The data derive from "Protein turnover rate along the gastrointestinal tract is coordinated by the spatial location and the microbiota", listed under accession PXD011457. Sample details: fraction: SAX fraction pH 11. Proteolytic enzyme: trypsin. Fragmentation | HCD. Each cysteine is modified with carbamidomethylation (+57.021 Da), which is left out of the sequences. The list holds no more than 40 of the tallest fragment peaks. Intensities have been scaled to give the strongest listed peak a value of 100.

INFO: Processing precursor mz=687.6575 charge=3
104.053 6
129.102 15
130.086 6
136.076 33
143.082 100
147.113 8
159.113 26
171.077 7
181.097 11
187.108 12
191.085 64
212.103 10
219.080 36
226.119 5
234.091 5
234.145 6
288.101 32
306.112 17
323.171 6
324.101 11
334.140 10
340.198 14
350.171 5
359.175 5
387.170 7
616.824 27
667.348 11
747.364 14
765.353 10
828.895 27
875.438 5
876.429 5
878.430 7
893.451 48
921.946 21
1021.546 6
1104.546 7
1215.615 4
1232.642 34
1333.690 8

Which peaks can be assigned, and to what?
147.113,y1 +K
234.145,y2 +S
893.451,y8
1021.546,y9 +K
1232.642,y11 +PN
616.824,y11++
1333.690,y12 +T
667.348,y12++
747.364,y13++ +C
828.895,y14++ +Y
878.430,y15++ +V
921.946,y16++ +S
219.080,b2 +SM
306.112,b3 +S
129.102,y1-H2O
130.086,y1-NH3
875.438,y8-H2O
876.429,y8-NH3
1215.615,y11-NH3
288.101,b3-H2O
387.170,b4-H2O
191.085,a2
159.113,int SV-CO
187.108,int SV
212.103,int PN
324.101,int YC
340.198,int PNK
350.171,int SVY
104.053,immonium M
136.076,immonium Y

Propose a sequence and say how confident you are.
SMSVYCTPNKPSRTSMSK (firm, 99%)

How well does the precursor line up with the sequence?
The m/z should be 687.6569 in theory, so the error is +0.9 ppm.